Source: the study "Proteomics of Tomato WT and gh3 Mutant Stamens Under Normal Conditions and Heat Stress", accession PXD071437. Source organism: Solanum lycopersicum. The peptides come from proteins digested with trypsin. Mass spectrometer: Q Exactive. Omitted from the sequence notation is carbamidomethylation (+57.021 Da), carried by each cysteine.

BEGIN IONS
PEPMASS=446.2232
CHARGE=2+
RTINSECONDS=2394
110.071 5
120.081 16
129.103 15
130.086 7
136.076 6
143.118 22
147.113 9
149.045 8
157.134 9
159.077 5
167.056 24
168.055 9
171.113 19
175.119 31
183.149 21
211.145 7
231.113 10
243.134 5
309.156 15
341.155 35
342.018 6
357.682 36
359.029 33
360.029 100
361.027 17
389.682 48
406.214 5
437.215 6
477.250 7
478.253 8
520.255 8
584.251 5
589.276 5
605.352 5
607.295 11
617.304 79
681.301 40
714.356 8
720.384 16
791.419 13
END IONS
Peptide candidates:
1. LPPM[+15.9949]FDR	50%
2. IPPM[+15.9949]FDR	50%
The I/L forms fit the peaks equally well.
Observed mass: 890.432 Da
Annotated peaks, taking the likeliest candidate:
immonium F 120.081
y1 175.119
a2 183.149
b2 211.145
y5-64^2+ 309.156
y5^2+ 341.155
y6-64^2+ 357.682
y6^2+ 389.682
y3 437.215
y4-64 520.255
y4 584.251
y5-64 617.304
y5 681.301
y6-64 714.356